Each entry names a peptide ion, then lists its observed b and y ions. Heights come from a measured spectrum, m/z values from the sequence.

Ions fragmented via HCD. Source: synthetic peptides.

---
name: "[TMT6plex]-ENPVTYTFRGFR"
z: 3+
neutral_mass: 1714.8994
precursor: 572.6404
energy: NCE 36
moz: [175.119, 268.159, 322.187, 341.693, 359.213, 379.209, 392.217, 473.256, 473.748, 524.272, 570.308, 573.806, 622.333, 669.377, 679.354, 697.867, 770.425, 771.401, 783.426, 933.488, 946.489, 1034.536, 1047.537, 1243.658]
rel_int: [23, 2, 2, 3, 15, 10, 2, 100, 2, 3, 4, 1, 18, 15, 19, 4, 10, 12, 3, 2, 3, 2, 6, 3]
ion: ["y1+", "y4++", "y2+", "y5++", "b1+", "y3+", "y6++", "b2+", "y7++", "y8++", "b3+", "y9++", "y10++", "b4+", "y11++", "b10++", "b5+", "b11++", "y6+", "b6+", "y7+", "b7+", "y8+", "y10+"]

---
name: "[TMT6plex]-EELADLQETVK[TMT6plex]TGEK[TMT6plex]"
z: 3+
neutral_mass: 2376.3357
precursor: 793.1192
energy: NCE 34
moz: [359.213, 376.276, 488.255, 510.826, 560.361, 562.340, 601.339, 610.884, 663.387, 672.377, 675.406, 739.435, 787.404, 795.977, 853.490, 857.985, 889.009, 900.488, 945.551, 1001.541, 1010.072, 1020.645, 1028.546]
rel_int: [29, 36, 50, 21, 14, 29, 21, 29, 43, 21, 14, 7, 100, 43, 7, 21, 14, 14, 7, 7, 7, 14, 7]
ion: ["b1+", "y1+", "b2+", "y5++", "y6++", "y3+", "b3+", "y7++", "y4+", "b4+", "y8++", "y9++", "b5+", "y10++", "y11++", "b11++", "y12++", "b6+", "y13++", "b14++", "y14++", "y5+", "b7+"]

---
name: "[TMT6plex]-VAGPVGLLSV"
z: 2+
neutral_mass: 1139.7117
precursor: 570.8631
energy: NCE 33
moz: [118.086, 205.118, 318.202, 329.239, 400.276, 457.297, 653.418, 710.440, 823.524, 936.608]
rel_int: [3, 29, 5, 4, 4, 14, 16, 100, 79, 14]
ion: ["y1+", "y2+", "y3+", "b1+", "b2+", "b3+", "b5+", "b6+", "b7+", "b8+"]